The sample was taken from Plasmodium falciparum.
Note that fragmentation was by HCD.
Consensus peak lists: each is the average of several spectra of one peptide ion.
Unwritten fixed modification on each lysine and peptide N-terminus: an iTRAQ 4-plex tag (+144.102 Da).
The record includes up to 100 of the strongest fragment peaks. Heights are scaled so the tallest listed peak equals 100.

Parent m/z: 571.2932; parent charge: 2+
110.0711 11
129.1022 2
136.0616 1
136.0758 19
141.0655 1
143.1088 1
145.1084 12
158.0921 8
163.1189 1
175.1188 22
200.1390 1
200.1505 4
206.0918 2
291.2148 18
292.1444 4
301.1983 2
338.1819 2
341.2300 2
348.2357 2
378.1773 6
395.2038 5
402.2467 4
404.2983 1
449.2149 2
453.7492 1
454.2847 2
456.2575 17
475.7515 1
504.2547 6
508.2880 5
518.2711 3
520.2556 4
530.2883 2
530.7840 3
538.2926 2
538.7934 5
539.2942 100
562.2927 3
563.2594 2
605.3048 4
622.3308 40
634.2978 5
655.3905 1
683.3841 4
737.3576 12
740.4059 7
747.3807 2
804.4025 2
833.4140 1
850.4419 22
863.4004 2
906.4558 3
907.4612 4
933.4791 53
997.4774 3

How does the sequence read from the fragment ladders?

Precursor neutral mass is 1140.572 Da (m/z 571.2932, charge state 2+).

y series from the C-terminal end, starting value H2O + H+ (19.018):
y1 175.1188: +156.1010 = R
y2 338.1819: +163.0631 = Y
y3 395.2038: +57.0219 = G
y4 508.2880: +113.0842 = L/I
y5 622.3308: +114.0428 = N
y6 737.3576: +115.0268 = D
y7 850.4419: +113.0843 = L/I
Last y -> MH+ (whole peptide): 291.14 = M(+15.99) with the terminal +144.10

Reading from the N-terminal end, the b series starts at a proton (1.007):
b1 292.1444: +291.1371 = M(+15.99) with the terminal +144.10
b3 520.2556: +228.1112 = a gap consistent with D + L/I, or E + V, or M + P
b4 634.2978: +114.0422 = N
b5 747.3807: +113.0829 = L/I
b6 804.4025: +57.0218 = G
From the last b ion to the whole peptide (MH+ - H2O): 319.17 = a gap consistent with R + Y

The matching sequence is M(ox)LDNLGYR, which has a calculated mass of 1140.572 Da. Note that the steps do not separate L from I.

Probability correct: 0.99
Matched peaks:
175.1188: y1
338.1819: y2
395.2038: y3
508.2880: y4
622.3308: y5
737.3576: y6
850.4419: y7
292.1444: b1
520.2556: b3
634.2978: b4
747.3807: b5
804.4025: b6
158.0921: y1-NH3
378.1773: y3-NH3
605.3048: y5-NH3
833.4140: y7-NH3
341.2300: b2-CH4SO
456.2575: b3-CH4SO
683.3841: b5-CH4SO
740.4059: b6-CH4SO
539.2942: p-CH4SO^2
562.2927: p-H2O^2
136.0758: immonium Y
145.1084: whole tag